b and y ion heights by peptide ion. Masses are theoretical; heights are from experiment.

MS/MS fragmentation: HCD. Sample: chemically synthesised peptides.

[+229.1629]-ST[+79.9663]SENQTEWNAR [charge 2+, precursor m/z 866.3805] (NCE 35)
175.119 61 y1
246.156 26 y2
317.202 63 b1
360.199 16 y3
498.216 35 b2
546.278 83 y4
585.248 7 b3
675.321 16 y5
714.291 14 b4
776.369 16 y6
828.334 12 b5
904.427 11 y7
956.392 8 b6
1018.470 36 y8
1147.513 18 y9
1186.483 13 b8
1234.545 100 y10
1557.642 5 b11

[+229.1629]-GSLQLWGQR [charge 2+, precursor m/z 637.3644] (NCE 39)
175.119 100 y1
287.192 12 b1
303.178 3 y2
360.199 12 y3
374.224 18 b2
450.756 9 y7++
487.308 25 b3
546.278 10 y4
615.366 75 b4
659.362 8 y5
728.450 50 b5
787.421 8 y6
900.505 8 y7
914.530 8 b6
971.551 9 b7
987.537 5 y8

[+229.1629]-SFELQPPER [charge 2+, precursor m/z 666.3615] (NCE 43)
175.119 70 y1
304.162 2 y2
317.202 30 b1
401.214 8 y3
464.271 19 b2
498.267 51 y4
593.313 100 b3
626.326 6 y5
706.397 35 b4
739.410 14 y6
834.456 19 b5
868.452 3 y7
1015.521 6 y8

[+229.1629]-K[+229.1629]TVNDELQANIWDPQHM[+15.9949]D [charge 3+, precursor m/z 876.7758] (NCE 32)
281.080 9 y2
294.218 2 b1++
344.742 6 b2++
394.276 6 b3++
418.139 51 y3
451.297 6 b4++
508.811 71 b5++
546.198 2 y4
573.332 71 b6++
587.428 8 b1
629.874 48 b7++
643.250 64 y5
693.903 93 b8++
729.422 65 b9++
758.277 9 y6
786.443 100 b10++
842.985 38 b11++
901.587 5 b4
936.025 5 b12++
944.357 8 y7
993.538 49 b13++
1016.614 10 b5
1042.065 3 b14++
1106.094 3 b15++
1145.657 8 b6
1171.484 3 y9
1242.521 3 y10
1258.741 12 b7
1386.799 5 b8
1457.836 3 b9

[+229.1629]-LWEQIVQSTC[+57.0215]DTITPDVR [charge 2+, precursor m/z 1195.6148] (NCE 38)
175.119 19 y1
274.187 100 y2
343.254 38 b1
486.267 8 y4
529.334 16 b2
587.315 6 y5
658.376 24 b3
700.399 3 y6
786.435 36 b4
801.446 22 y7
899.519 20 b5
916.473 2 y8
998.587 12 b6
1076.504 1 y9
1126.646 5 b7
1177.552 2 y10
1213.678 1 b8
1264.584 3 y11
1392.642 2 y12
1491.711 3 y13
1589.783 1 b11
1604.795 1 y14

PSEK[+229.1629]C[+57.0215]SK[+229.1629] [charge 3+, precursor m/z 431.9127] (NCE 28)
185.092 10 b2
314.135 3 b3
336.200 20 b4++
376.276 19 y1
416.215 10 b5++
463.308 25 y2
490.802 29 y4++
555.323 41 y5++
598.839 100 y6++
623.338 20 y3

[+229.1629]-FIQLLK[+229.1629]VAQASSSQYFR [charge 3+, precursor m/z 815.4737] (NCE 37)
175.119 79 y1
322.187 8 y2
377.239 100 b1
485.251 5 y3
490.323 59 b2
601.407 78 b6++
618.381 74 b3
650.941 37 b7++
686.460 46 b8++
700.341 7 y5
731.465 52 b4
750.489 32 b9++
786.008 19 b10++
787.373 7 y6
800.936 17 y12++
829.524 15 b11++
844.549 25 b5
857.478 21 y13++
873.040 8 b12++
874.405 26 y7
914.020 16 y14++
916.556 9 b13++
945.442 39 y8
978.049 24 y15++
980.585 18 b14++
1034.591 20 y16++
1073.501 36 y9
1135.651 14 b16++
1243.607 47 y11
1600.865 17 y12

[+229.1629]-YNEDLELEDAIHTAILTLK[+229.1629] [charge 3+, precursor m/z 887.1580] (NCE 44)
376.276 50 y1
393.234 14 b1
489.360 27 y2
507.276 13 b2
590.407 31 y3
636.319 16 b3
703.492 29 y4
751.346 100 b4
816.576 12 y5
864.430 41 b5
887.613 15 y6
988.660 9 y7
993.473 93 b6
1106.557 18 b7
1125.719 2 y8
1235.599 9 b8
1350.626 45 b9
1421.663 20 b10
1534.747 6 b11